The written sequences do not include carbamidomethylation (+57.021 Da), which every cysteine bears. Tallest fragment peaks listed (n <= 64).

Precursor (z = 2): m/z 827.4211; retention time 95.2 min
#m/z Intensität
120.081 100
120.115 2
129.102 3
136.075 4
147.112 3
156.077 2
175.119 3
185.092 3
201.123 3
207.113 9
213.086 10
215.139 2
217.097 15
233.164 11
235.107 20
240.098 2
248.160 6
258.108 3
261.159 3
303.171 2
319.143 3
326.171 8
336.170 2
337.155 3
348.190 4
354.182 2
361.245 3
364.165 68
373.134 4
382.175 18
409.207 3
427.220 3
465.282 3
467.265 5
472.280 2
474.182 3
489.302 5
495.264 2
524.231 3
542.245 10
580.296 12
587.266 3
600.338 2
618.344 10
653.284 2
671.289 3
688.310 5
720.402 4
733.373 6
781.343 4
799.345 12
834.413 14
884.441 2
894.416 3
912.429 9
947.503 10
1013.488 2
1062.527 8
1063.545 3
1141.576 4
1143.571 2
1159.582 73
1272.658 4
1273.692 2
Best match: FSFLPDLTDEQITK - secure, 99%
PTMs: none | Formula: C76H116N16O25 | Bonds covered: 12 of 13 | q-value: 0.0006 | Protein: Multifunctional fusion protein (rbcS, G9FID9) | Species: Phaeocystis antarctica | Neutral mass: 1652.828 Da | Cleavage: one end was not made by the enzyme
Fragment assignments: {"120.08": "immonium F", "129.10": "y1-H2O", "147.11": "y1", "185.09": "internal-PD-CO", "207.11": "a2", "213.09": "internal-PD", "215.14": "internal-LT", "217.10": "b2-H2O", "233.16": "internal-FL-CO", "235.11": "b2", "240.10": "internal-EQ-H2O", "248.16": "y2", "258.11": "internal-EQ", "261.16": "internal-FL", "326.17": "internal-LPD", "348.19": "internal-SFL", "354.18": "a3", "361.25": "y3", "364.17": "b3-H2O", "373.13": "internal-DEQ", "382.18": "b3", "427.22": "internal-PDLT", "467.27": "a4", "472.28": "y4-NH3", "474.18": "internal-TDEQ", "489.30": "y4", "495.26": "b4", "542.25": "internal-PDLTD", "580.30": "y10++", "600.34": "y5-H2O", "618.34": "y5", "671.29": "internal-PDLTDE", "733.37": "y6", "834.41": "y7", "947.50": "y8", "1062.53": "y9", "1141.58": "y10-H2O", "1159.58": "y10", "1272.66": "y11"}

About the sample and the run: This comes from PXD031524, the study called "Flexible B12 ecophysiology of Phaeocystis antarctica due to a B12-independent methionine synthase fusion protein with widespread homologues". The specimen is from Phaeocystis antarctica. Protease: trypsin. For these measurements the instrument was Q Exactive.